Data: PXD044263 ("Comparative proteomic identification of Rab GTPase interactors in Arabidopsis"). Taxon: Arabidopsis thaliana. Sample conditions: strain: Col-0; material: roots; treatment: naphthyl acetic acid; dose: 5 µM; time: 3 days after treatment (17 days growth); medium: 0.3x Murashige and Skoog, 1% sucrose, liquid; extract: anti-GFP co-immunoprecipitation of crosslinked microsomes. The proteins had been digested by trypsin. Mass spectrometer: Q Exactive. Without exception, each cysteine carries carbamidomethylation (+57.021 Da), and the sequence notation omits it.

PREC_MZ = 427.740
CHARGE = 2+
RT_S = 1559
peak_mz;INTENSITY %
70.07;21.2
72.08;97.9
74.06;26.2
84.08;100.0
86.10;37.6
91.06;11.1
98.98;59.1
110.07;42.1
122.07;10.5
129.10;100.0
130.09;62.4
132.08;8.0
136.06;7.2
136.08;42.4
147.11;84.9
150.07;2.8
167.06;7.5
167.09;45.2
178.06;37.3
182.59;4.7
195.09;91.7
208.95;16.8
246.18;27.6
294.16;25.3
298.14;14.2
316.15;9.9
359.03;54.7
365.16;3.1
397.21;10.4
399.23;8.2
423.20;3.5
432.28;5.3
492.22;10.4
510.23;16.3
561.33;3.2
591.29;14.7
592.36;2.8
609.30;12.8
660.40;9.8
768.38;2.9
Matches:
1) GHVESVVK: 99%
Chemical formula: C37H63N11O12 | Intensity explained: 68% | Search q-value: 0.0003 | Measured neutral mass: 853.465 Da | Order not fixed by the main ion series: none
Peak annotations: imm V 72.08, imm K-NH3 84.08, imm H 110.07, y1-H2O 129.10, y1-NH3 130.09, y1 147.11, a2 167.09, b2 195.09, y2 246.18, b3 294.16, internal VES-H2O 298.14, internal VES 316.15, y7++ 399.23, b4 423.20, y4 432.28, b5-H2O 492.22, b5 510.23, y5 561.33, b6-H2O 591.29, b6 609.30, y6 660.40